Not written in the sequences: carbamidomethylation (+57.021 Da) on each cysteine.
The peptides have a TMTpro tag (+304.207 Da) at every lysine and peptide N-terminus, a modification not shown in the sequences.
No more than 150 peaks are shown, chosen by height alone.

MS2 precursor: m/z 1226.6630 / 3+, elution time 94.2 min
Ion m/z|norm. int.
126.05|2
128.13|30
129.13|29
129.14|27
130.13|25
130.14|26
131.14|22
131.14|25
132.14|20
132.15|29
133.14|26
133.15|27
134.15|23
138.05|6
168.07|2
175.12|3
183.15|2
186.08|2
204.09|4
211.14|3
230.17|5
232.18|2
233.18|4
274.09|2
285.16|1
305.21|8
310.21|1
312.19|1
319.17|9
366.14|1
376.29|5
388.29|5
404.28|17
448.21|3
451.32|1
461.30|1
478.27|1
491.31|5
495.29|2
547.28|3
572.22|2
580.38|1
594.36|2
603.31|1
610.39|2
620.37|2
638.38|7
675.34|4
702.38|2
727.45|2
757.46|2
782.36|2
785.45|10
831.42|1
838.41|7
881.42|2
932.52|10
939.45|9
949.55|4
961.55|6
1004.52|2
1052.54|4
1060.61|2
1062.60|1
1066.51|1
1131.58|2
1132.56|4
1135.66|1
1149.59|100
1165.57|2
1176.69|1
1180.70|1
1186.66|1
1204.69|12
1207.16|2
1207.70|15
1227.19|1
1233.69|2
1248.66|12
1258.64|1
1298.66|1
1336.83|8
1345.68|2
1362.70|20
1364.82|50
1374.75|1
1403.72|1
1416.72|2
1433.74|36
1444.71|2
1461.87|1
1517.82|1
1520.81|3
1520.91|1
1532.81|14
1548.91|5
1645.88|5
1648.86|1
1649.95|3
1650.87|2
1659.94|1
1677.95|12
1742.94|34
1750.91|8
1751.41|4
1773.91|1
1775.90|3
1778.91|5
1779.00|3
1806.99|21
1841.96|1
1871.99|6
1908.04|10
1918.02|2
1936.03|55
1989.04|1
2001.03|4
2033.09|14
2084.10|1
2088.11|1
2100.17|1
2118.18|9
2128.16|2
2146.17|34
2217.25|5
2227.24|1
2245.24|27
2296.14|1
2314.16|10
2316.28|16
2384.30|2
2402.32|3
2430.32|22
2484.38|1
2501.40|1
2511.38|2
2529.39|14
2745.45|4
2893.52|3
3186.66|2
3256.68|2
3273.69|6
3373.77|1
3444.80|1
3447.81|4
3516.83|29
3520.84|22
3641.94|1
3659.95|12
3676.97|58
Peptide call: VSFFFKPSEEEPLVANVPLTYQVEGSR
P(correct): 0.99
PTMs: only the fixed ones | Formula: C158[13C]14H263N35[15N]4O49 | Precursor mass error: +0.9 ppm | Matched intensity: 79% | Backbone bonds with an ion: 25 of 26
Annotation: y1 175.12 | y3 319.17 | y4 448.21 | y5 547.28 | y6 675.34 | y7 838.41 | y8 939.45 | y9 1052.54 | y10 1149.59 | y11 1248.66 | y12 1362.70 | y13 1433.74 | y14 1532.81 | y15 1645.88 | y16 1742.94 | y17 1871.99 | y18 2001.03 | y21 2314.16 | y23 2893.52 | y24^2+ 1520.81 | b1 404.28 | b2 491.31 | b3 638.38 | b4 785.45 | b5 932.52 | b6 1364.82 | b7 1461.87 | b8 1548.91 | b9 1677.95 | b10 1806.99 | b11 1936.03 | b12 2033.09 | b13 2146.17 | b14 2245.24 | b15 2316.28 | b16 2430.32 | b17 2529.39 | y10-H2O 1131.58 | y10-NH3 1132.56 | y12-NH3 1345.68 | y13-NH3 1416.72 | y21-H2O 2296.14 | y26-H2O 3256.68 | b3-H2O 620.37 | b9-H2O 1659.94 | b11-H2O 1918.02 | b13-H2O 2128.16 | b14-H2O 2227.24 | b16-NH3^2+ 1207.16 | b17-H2O 2511.38 | a1 376.29 | a3 610.39 | a4 757.46 | a6 1336.83 | a8 1520.91 | a9 1649.95 | a10 1779.00 | a11 1908.04 | a13 2118.18 | a14 2217.25 | a16 2402.32 | a17 2501.40 | int(PL-CO) 183.15 | int(PL) 211.14 | int(VAN) 285.16 | int(PLV) 310.21 | int(PLT) 312.19 | int(PLVAN) 495.29 | int(PSEEE) 572.22 | int(FK) 580.38 | int(PLVANV) 594.36 | int(PLTYQ) 603.31 | int(PLTYQV) 702.38 | int(FFK) 727.45 | whole tag 305.21 | reporter 128.13 | reporter 129.13 | reporter 129.14 | reporter 130.13 | reporter 130.14 | reporter 131.14 | reporter 131.14 | reporter 132.14 | reporter 132.15 | reporter 133.14 | reporter 133.15 | reporter 134.15

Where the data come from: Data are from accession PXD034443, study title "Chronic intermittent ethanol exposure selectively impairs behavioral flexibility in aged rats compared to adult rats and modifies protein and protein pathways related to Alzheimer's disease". Source organism: Rattus norvegicus. Sample conditions: material: hippocampus; time: aged (70 weeks old at start); tmt mix: ethanol gavage and water gavage rats; fraction: 15. Digestion enzyme: trypsin. Note that the instrument was Q Exactive HF.